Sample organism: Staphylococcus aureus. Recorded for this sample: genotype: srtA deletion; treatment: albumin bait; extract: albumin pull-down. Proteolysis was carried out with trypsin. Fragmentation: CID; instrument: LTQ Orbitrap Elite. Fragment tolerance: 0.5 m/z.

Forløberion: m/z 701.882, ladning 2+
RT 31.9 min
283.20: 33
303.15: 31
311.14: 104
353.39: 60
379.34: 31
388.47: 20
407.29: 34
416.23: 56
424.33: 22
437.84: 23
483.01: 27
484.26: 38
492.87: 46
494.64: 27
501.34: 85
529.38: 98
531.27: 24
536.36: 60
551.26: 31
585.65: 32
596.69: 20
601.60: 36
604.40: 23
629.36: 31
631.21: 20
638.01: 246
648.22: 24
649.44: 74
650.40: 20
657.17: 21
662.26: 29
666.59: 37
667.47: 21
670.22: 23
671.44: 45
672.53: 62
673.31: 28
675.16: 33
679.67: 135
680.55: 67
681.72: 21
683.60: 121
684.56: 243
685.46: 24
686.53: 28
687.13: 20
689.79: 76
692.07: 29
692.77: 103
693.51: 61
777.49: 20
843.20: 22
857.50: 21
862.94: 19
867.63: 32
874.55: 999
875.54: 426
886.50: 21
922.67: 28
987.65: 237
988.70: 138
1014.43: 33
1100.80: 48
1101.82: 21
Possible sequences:
1) GAC(+71.04)LLPKIETMR - 90%
Mods: propionamide on C3
Monoisotopic mass: 1401.7472 Da
Bond coverage: 8 of 11
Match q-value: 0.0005
Observed mass: 1401.749 Da
Assignments: 303.15 b3, 407.29 y3, 416.23 b4, 437.84 y7(2+), 501.34 a5, 529.38 b5, 536.36 y4, 638.01 y10(2+), 649.44 y5, 650.40 y5 M+1, 692.77 p-18(2+), 777.49 y6, 857.50 y7-17, 867.63 b8, 874.55 y7, 875.54 y7 M+1, 987.65 y8, 988.70 y8 M+1, 1100.80 y9, 1101.82 y9 M+1